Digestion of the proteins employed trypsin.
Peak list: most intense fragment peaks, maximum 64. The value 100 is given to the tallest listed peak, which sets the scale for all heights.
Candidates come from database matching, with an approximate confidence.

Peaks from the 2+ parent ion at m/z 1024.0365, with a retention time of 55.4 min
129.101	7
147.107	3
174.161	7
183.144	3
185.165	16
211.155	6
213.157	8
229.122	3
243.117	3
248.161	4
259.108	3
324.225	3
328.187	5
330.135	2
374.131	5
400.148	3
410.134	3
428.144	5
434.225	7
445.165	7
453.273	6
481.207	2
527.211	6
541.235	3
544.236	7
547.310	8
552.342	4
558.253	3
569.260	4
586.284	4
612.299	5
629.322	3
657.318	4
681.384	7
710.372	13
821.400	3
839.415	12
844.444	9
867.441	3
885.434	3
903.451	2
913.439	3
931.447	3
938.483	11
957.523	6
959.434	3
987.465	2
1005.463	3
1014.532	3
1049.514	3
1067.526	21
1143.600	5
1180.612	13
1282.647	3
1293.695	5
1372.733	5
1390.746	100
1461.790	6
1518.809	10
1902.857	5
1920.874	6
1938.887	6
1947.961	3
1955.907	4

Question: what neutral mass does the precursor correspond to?
Neutral mass = 2 × (m/z − 1.00728) = 2046.058 Da.

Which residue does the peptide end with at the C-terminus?
Lysine, i.e. K.

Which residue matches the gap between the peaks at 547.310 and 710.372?
Taking the difference yields 163.062, in agreement with tyrosine (Y), residue mass 163.063.

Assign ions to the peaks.
y2+ +TK (248.161); y4+ +GE (434.225); y5+ +L (547.310); y6+ +Y (710.372); y7+ +E (839.415); y8+ +V (938.483); y9+ +E (1067.526); y10+ +I (1180.612); y11+ +L (1293.695); y12+ +P (1390.746); y13+ +A (1461.790); y14+ +G (1518.809); b2+ +VI (213.157); b3+ +D (328.187); b6+ +SNG (586.284); b7+ +A (657.318); y1-H2O+ (129.101); y7-H2O+ (821.400); y9-H2O+ (1049.514); y12-H2O+ (1372.733); b6-NH3+ (569.260); a2+ (185.165); a7+ (629.322); DSNG internal (374.131); PLIE internal (453.273); PLIEV internal (552.342); PLIEVE internal (681.384)

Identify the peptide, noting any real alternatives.
VIDSNGAPLIEVEYLGETK
Match confidence: firm

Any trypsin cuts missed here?
No.

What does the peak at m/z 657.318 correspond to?
Peak m/z 657.318 -> b7+: the first 7 residues (VIDSNGA), charge 1+.

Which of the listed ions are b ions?
b2, b3, b6 and b7.